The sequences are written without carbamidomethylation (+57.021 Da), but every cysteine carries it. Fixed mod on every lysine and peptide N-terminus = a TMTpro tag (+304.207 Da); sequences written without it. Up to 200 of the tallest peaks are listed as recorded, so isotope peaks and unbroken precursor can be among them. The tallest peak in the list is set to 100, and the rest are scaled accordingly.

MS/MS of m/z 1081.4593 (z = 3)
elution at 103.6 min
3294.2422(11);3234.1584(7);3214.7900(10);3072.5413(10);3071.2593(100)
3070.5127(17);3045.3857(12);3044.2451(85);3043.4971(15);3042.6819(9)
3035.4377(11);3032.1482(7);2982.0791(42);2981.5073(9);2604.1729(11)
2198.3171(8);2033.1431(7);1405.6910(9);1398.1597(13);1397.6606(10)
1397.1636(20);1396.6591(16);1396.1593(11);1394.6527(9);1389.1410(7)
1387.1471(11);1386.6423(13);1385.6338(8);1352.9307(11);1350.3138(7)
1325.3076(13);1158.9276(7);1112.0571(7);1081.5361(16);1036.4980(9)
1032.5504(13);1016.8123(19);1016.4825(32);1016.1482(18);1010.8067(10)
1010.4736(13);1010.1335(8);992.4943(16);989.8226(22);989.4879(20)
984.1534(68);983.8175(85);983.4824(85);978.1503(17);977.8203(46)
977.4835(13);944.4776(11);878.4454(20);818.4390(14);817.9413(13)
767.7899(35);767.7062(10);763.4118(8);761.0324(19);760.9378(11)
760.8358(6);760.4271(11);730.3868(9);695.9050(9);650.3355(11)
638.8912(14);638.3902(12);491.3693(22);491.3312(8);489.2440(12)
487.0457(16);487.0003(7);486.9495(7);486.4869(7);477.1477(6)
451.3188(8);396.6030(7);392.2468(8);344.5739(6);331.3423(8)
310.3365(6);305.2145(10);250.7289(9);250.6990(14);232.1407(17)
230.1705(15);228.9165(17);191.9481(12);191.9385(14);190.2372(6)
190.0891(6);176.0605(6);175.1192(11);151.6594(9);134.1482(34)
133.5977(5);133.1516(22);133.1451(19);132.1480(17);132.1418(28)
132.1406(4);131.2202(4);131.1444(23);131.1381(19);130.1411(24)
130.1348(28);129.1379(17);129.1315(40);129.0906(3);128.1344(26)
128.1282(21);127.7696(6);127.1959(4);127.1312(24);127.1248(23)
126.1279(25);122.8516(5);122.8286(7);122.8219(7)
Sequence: SEELDNS(+79.97)S(+79.97)S(+79.97)DDEDKLQIQEGR - 0.90
PTMs: phosphorylation on S7, phosphorylation on S8 and phosphorylation on S9
Mass error: -1.2 ppm
Intensity explained: 30%
Backbone bonds with an ion: 13 of 20
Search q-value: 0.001
Organism: Mus musculus
Neutral mass: 3241.356 Da
Stretches of unproven order: S7-D10, K14-L15, Q16-I17, Q18-E19
Matched peaks:
129.1315: reporter ion
134.1482: reporter ion
132.1418: reporter ion
130.1348: reporter ion
128.1344: reporter ion
126.1279: reporter ion
130.1411: reporter ion
127.1312: reporter ion
127.1248: reporter ion
131.1444: reporter ion
133.1516: reporter ion
128.1282: reporter ion
878.4454: b5
131.1381: reporter ion
133.1451: reporter ion
129.1379: reporter ion
132.1480: reporter ion
232.1407: y2
992.4943: b6
638.8912: y8^2+ isotope
818.4390: y11^2+ isotope
817.9413: y11^2+
489.2440: y4
638.3902: y8^2+
760.4271: y10^2+
650.3355: b3
175.1192: y1
305.2145: cleaved tag
695.9050: y9^2+
730.3868: y6
392.2468: b1
763.4118: b4
132.1406: reporter ion

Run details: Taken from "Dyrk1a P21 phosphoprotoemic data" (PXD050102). Species sampled: Mus musculus. Sample details: material: whole brain; time: postnatal day 21; extract: phosphopeptide immunoaffinity enrichment. Cleavage enzyme: trypsin. Instrument and fragmentation method: Orbitrap Fusion, HCD.